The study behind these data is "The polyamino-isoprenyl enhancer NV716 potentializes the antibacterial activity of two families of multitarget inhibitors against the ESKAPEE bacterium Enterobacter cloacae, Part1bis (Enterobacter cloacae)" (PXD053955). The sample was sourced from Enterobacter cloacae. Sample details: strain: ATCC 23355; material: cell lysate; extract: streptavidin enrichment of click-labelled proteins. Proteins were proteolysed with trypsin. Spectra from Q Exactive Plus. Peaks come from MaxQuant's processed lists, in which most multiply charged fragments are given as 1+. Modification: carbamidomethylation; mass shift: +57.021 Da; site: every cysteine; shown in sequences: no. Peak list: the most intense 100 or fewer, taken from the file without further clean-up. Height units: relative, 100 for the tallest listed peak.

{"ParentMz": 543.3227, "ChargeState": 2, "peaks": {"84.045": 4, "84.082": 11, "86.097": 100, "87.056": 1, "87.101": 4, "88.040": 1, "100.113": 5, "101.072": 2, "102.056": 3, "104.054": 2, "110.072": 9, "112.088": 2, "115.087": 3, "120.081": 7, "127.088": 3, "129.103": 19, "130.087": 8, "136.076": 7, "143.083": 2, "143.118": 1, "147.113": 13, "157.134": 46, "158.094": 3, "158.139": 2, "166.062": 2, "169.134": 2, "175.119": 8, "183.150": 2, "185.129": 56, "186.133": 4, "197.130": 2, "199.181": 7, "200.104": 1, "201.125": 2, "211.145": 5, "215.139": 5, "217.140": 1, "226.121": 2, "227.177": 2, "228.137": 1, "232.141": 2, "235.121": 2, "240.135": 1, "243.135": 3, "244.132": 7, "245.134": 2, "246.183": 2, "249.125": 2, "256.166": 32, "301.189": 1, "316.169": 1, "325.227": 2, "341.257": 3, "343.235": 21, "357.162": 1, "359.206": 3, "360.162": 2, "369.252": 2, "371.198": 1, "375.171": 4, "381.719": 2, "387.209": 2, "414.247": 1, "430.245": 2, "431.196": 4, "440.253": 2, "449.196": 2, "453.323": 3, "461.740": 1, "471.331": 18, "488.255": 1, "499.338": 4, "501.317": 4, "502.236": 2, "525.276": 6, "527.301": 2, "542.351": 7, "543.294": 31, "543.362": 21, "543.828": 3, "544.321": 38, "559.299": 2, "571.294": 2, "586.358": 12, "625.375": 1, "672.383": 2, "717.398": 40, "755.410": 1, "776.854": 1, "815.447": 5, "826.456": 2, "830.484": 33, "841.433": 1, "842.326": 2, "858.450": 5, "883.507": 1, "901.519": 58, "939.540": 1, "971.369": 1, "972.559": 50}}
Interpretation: IAALMDKPVK
Certainty: firm, 99%
Formula: C49H88N12O13S; Mass error: -0.6 ppm; Backbone bonds with an ion: 9 of 9; Order taken from the database: none
Fragment ions: 147.113: y1 | 246.183: y2 | 343.235: y3 | 471.331: y4 | 586.358: y5 | 717.398: y6 | 359.206: y6²⁺ | 830.484: y7 | 901.519: y8 | 972.559: y9 | 185.129: b2 | 256.166: b3 | 369.252: b4 | 939.540: b9 | 129.103: y1-H2O | 130.087: y1-NH3 | 325.227: y3-H2O | 453.323: y4-H2O | 883.507: y8-H2O | 157.134: a2 | 341.257: a4 | 115.087: int. AA-CO | 143.083: int. AA | 169.134: int. PV-CO | 197.130: int. PV | 217.140: int. LM-CO | 244.132: int. DK | 245.134: int. LM | 316.169: int. ALM | 360.162: int. LMD | 375.171: int. MDK | 387.209: int. AALM | 431.196: int. ALMD | 440.253: int. DKPV | 488.255: int. LMDK | 84.082: Imm-K-NH3 | 86.097: Imm-L/I | 88.040: Imm-D | 104.054: Imm-M | 87.101: Imm-L/I isotope | 158.139: a2 isotope | 186.133: b2 isotope